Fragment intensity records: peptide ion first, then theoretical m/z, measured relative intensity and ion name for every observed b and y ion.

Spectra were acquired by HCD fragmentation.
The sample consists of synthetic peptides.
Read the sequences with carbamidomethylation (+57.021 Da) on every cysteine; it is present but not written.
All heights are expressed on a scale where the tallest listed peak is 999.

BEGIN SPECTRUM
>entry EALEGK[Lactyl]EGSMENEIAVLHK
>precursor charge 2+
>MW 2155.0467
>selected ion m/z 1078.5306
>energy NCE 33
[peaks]
* 147.113 (166) "y1"
* 201.087 (760) "b2"
* 284.172 (791) "y2"
* 314.171 (276) "b3"
* 397.256 (471) "y3"
* 496.324 (375) "y4"
* 567.361 (559) "y5"
* 680.445 (159) "y6"
* 923.531 (218) "y8"
* 1052.573 (265) "y9"
* 1183.614 (222) "y10"
* 1270.646 (285) "y11"
* 1327.667 (999) "y12"
* 1456.710 (528) "y13"
* 1713.848 (414) "y15"
END SPECTRUM

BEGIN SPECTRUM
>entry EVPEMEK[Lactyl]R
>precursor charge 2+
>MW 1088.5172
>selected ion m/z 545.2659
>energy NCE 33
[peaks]
* 175.119 (506) "y1"
* 229.118 (50) "b2"
* 318.163 (70) "y4(2+)"
* 326.171 (184) "b3"
* 431.210 (82) "y6(2+)"
* 455.214 (25) "b4"
* 504.278 (70) "y3"
* 635.318 (999) "y4"
* 764.361 (423) "y5"
END SPECTRUM

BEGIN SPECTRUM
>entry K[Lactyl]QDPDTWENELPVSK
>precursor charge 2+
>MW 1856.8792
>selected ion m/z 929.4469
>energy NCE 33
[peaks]
* 147.113 (117) "y1"
* 234.145 (431) "y2"
* 329.182 (348) "b2"
* 430.266 (999) "y4"
* 444.209 (506) "b3"
* 543.350 (210) "y5"
* 786.436 (98) "y7"
* 915.478 (200) "y8"
* 1101.557 (106) "y9"
* 1202.605 (147) "y10"
* 1414.685 (360) "y12"
* 1529.712 (158) "y13"
END SPECTRUM

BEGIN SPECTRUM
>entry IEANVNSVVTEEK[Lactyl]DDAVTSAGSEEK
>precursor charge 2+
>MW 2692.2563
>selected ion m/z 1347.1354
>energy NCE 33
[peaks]
* 243.134 (346) "b2"
* 428.214 (219) "b4"
* 549.251 (490) "y5"
* 620.289 (383) "y6"
* 707.321 (565) "y7"
* 808.368 (999) "y8"
* 907.437 (218) "y9"
* 978.474 (388) "y10"
* 1093.501 (409) "y11"
* 1866.845 (316) "y17"
END SPECTRUM

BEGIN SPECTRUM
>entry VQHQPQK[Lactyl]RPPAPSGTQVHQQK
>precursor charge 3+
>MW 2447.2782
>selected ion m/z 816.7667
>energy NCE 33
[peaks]
* 228.134 (75) "b2"
* 365.193 (280) "b3"
* 403.230 (52) "y3"
* 493.252 (226) "b4"
* 540.289 (61) "y4"
* 765.910 (35) "y14(2+)"
* 841.442 (105) "b15(2+)"
* 865.968 (34) "y15(2+)"
* 905.471 (130) "b16(2+)"
* 978.524 (999) "y17(2+)"
* 1042.553 (71) "y18(2+)"
* 1109.570 (65) "y10"
* 1111.083 (174) "y19(2+)"
* 1374.712 (81) "y13"
* 1681.877 (40) "b15"
END SPECTRUM

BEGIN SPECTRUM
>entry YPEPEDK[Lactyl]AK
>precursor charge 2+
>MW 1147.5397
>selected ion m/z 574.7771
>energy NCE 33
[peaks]
* 147.113 (122) "y1"
* 218.150 (48) "y2"
* 261.123 (155) "b2"
* 380.198 (170) "y6(2+)"
* 390.166 (109) "b3"
* 418.266 (84) "y3"
* 493.245 (220) "y8(2+)"
* 533.293 (86) "y4"
* 616.261 (40) "b5"
* 662.336 (90) "y5"
* 731.288 (9) "b6"
* 759.388 (999) "y6"
* 888.431 (193) "y7"
* 931.404 (6) "b7"
* 985.484 (113) "y8"
END SPECTRUM

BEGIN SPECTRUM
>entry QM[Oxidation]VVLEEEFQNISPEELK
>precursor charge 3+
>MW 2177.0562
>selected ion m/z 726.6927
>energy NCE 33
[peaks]
* 147.113 (112) "y1"
* 260.197 (152) "y2"
* 276.101 (102) "b2"
* 308.171 (28) "y5(2+)"
* 375.170 (119) "b3"
* 389.239 (85) "y3"
* 474.238 (198) "b4"
* 518.282 (44) "y4"
* 587.322 (167) "b5"
* 615.335 (644) "y5"
* 702.367 (999) "y6"
* 716.365 (183) "b6"
* 815.451 (308) "y7"
* 845.407 (216) "b7"
* 929.494 (501) "y8"
* 974.450 (330) "b8"
* 1057.552 (133) "y9"
* 1121.518 (40) "b9"
* 1204.621 (64) "y10"
* 1249.577 (13) "b10"
END SPECTRUM

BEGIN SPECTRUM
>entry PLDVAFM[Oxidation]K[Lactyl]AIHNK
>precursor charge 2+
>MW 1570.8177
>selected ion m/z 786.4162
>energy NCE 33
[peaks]
* 147.113 (242) "y1"
* 211.144 (193) "b2"
* 261.156 (267) "y2"
* 326.171 (999) "b3"
* 398.215 (343) "y3"
* 425.239 (202) "b4"
* 496.277 (130) "b5"
* 511.299 (141) "y4"
* 582.336 (138) "y5"
* 782.452 (84) "y6"
* 929.487 (87) "y7"
* 990.496 (177) "b8"
* 1076.556 (137) "y8"
END SPECTRUM

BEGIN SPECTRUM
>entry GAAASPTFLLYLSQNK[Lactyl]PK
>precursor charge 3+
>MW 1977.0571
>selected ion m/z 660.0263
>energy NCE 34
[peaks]
* 129.066 (297) "b2"
* 136.074 (789) "immonium Y"
* 147.113 (227) "y1"
* 200.103 (596) "b3"
* 244.166 (375) "y2"
* 271.140 (64) "b4"
* 358.172 (87) "b5"
* 444.282 (163) "y3"
* 558.325 (215) "y4"
* 686.383 (183) "y5"
* 703.341 (80) "b8"
* 773.415 (999) "y6"
* 886.499 (491) "y7"
* 929.509 (93) "b10"
* 1049.563 (550) "y8"
* 1162.647 (280) "y9"
* 1275.731 (126) "y10"
END SPECTRUM

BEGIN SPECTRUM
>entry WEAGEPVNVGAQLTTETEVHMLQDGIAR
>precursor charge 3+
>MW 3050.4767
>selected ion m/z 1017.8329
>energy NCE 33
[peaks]
* 175.119 (233) "y1"
* 246.156 (107) "y2"
* 266.148 (20) "y5(2+)"
* 316.129 (596) "b2"
* 387.166 (105) "b3"
* 416.262 (999) "y4"
* 444.188 (92) "b4"
* 520.769 (69) "y9(2+)"
* 531.289 (185) "y5"
* 573.230 (186) "b5"
* 659.347 (271) "y6"
* 685.348 (59) "y12(2+)"
* 769.352 (38) "b7"
* 772.431 (442) "y7"
* 800.393 (61) "y14(2+)"
* 850.917 (78) "y15(2+)"
* 883.394 (20) "b8"
* 903.472 (465) "y8"
* 907.459 (82) "y16(2+)"
* 971.489 (25) "y17(2+)"
* 982.463 (41) "b9"
* 1007.007 (77) "y18(2+)"
* 1035.518 (190) "y19(2+)"
* 1040.531 (819) "y9"
* 1085.052 (81) "y20(2+)"
* 1139.599 (395) "y10"
* 1142.073 (82) "y21(2+)"
* 1240.134 (165) "y23(2+)"
* 1268.642 (202) "y11"
* 1351.664 (39) "b13"
* 1369.689 (408) "y12"
* 1498.732 (198) "y13"
* 1599.780 (329) "y14"
* 1682.802 (29) "b16"
* 1700.827 (432) "y15"
* 1813.911 (160) "y16"
* 1941.970 (64) "y17"
END SPECTRUM

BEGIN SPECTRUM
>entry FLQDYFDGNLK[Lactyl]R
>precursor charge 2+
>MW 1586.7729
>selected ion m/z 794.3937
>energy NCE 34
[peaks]
* 175.119 (387) "y1"
* 261.160 (282) "b2"
* 375.235 (138) "y2"
* 389.218 (84) "b3"
* 488.319 (92) "y3"
* 504.245 (115) "b4"
* 602.362 (74) "y4"
* 659.383 (999) "y5"
* 774.410 (636) "y6"
* 921.479 (837) "y7"
* 1084.542 (634) "y8"
* 1199.569 (875) "y9"
* 1327.628 (402) "y10"
* 1440.712 (57) "y11"
END SPECTRUM